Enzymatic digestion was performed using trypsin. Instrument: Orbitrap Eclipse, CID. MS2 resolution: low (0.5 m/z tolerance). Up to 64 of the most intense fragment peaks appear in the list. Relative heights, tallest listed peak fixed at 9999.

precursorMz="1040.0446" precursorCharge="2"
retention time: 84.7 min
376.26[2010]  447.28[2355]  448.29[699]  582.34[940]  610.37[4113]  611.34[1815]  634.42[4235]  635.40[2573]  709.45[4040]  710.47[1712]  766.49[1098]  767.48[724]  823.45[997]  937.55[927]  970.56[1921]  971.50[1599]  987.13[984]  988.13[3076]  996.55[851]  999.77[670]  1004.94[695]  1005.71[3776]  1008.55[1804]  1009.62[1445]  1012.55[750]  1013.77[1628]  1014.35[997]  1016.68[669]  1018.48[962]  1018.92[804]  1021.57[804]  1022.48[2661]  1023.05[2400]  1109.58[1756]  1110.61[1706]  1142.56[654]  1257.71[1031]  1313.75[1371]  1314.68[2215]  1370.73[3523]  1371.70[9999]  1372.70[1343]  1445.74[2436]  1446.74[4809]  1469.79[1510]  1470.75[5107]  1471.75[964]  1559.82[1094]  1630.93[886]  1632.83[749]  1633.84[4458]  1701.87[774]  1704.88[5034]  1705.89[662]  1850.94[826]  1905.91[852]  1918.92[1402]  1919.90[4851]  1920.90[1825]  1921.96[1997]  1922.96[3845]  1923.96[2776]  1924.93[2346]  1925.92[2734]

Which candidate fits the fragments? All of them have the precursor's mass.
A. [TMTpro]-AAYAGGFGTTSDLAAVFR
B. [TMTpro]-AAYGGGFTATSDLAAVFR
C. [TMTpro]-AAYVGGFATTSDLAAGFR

The peptide is [TMTpro]-AAYVGGFATTSDLAAGFR (C). b and y ions matched in the spectrum: 6 for A, 5 for B and 16 for C.

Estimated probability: 99%
Marked peaks: 376.26 [b1], 447.28 [b2], 448.29 [b2 isotope], 582.34 [a3], 610.37 [b3], 611.34 [b3 isotope], 634.42 [y6], 709.45 [b4], 710.47 [b4 isotope], 766.49 [b5], 823.45 [b6], 937.55 [y9], 970.56 [b7], 1021.57 [y10-NH3], 1109.58 [y11], 1142.56 [b9], 1313.75 [y13], 1370.73 [y14], 1445.74 [b12], 1469.79 [y15], 1632.83 [y16]